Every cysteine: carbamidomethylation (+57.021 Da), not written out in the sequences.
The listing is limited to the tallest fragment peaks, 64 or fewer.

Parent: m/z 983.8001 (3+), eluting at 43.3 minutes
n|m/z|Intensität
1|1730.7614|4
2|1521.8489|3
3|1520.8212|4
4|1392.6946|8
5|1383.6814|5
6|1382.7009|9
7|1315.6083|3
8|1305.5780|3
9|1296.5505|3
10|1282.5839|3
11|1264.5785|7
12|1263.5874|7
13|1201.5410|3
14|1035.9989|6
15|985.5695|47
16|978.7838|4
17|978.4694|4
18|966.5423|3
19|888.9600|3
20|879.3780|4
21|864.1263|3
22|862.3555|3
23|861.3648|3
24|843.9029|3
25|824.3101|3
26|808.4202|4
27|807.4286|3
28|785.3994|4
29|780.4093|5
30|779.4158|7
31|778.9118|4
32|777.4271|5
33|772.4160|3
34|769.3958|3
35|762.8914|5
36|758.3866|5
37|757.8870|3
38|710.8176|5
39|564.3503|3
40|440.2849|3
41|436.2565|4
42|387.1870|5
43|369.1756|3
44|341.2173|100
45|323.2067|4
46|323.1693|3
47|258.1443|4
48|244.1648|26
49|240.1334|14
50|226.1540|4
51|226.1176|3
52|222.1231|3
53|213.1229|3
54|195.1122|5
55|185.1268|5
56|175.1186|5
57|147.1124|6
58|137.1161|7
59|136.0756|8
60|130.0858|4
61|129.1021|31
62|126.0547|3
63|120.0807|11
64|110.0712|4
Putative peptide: EKENGFSSPPQIKDEPEDDGYFVPPK
Certainty: 0.90
Modified residues: none; Precursor mass error: +2.3 ppm; Share of listed intensity explained: 58%; Bonds covered: 10 of 25; Protein match: DNA topoisomerase 1 (TOP1, P11387); Position in protein: 105-130; Taxon: Homo sapiens; Measured neutral mass: 2948.378 Da
Peak identities: imm F = 120.0807, y1-H2O = 129.1021, y1-NH3 = 130.0858, imm Y = 136.0756, y1 = 147.1124, PP internal = 195.1122, PQ internal = 226.1176, y2-H2O = 226.1540, b2-H2O = 240.1334, y2 = 244.1648, b2 = 258.1443, PPQ internal = 323.1693, y3-H2O = 323.2067, y3 = 341.2173, b3-H2O = 369.1756, b3 = 387.1870, PPQI internal = 436.2565, y4 = 440.2849, PPQIK internal = 564.3503, y7 = 807.4286, b15++ = 843.9029, b8-H2O = 861.3648, b8-NH3 = 862.3555, b8 = 879.3780, y17-H2O++ = 978.4694, y18++ = 1035.9989, b11 = 1201.5410, y11 = 1263.5874

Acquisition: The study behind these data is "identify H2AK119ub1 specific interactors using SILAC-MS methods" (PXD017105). Source species: Homo sapiens. Sample details: strain: HEK293T; material: nuclear extract pull-down; extract: mononucleosome pull-down, in-gel digest; bait: H2AK119ub1 mononucleosome and unmodified H2A mononucleosome mixed. Proteolysis was carried out with trypsin. Fragment spectra were generated by HCD and measured on Q Exactive.